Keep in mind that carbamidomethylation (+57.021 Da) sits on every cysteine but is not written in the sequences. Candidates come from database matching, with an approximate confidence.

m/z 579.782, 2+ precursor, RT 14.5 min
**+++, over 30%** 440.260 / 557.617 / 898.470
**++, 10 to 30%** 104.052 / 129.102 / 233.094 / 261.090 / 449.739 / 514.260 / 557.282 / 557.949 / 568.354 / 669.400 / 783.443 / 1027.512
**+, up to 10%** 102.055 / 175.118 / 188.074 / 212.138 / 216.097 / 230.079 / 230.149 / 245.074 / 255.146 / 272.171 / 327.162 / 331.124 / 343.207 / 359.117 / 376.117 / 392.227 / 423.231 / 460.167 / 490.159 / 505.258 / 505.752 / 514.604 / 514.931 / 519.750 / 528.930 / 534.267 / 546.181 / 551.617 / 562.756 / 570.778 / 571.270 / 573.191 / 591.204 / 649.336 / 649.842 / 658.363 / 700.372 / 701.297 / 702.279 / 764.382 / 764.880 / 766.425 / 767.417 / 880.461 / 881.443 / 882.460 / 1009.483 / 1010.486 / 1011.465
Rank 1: MEDNTKPAPR
How sure: almost certain
PTMs: none | Formula: C47H79N15O17S | Backbone bonds with an ion: 9 of 9 | Order not fixed by the main ion series: none
Assignments: 102.055 is E immonium, 104.052 is M immonium, 175.118 is y1, 212.138 is internal-TK-H2O, 216.097 is internal-NT, 230.149 is internal-TK, 233.094 is a2, 245.074 is internal-ED, 255.146 is y2-NH3, 261.090 is b2, 272.171 is y2, 331.124 is internal-DNT, 343.207 is y3, 359.117 is internal-EDN, 376.117 is b3, 392.227 is y7 2+, 423.231 is y4-NH3, 440.260 is y4, 449.739 is y8 2+, 460.167 is internal-EDNT, 490.159 is b4, 505.258 is y9-H2O 2+, 505.752 is y9-NH3 2+, 514.260 is y9 2+, 568.354 is y5, 570.778 is prec-H2O 2+, 571.270 is prec-NH3 2+, 573.191 is b5-H2O, 591.204 is b5, 669.400 is y6, 702.279 is b6-NH3, 766.425 is y7-NH3, 783.443 is y7, 880.461 is y8-H2O, 881.443 is y8-NH3, 898.470 is y8, 1010.486 is y9-NH3, 1027.512 is y9

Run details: Sample source (organism): Homo sapiens. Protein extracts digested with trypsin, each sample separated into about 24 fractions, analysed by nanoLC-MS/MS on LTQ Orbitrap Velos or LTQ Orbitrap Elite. Fragmentation mode: HCD.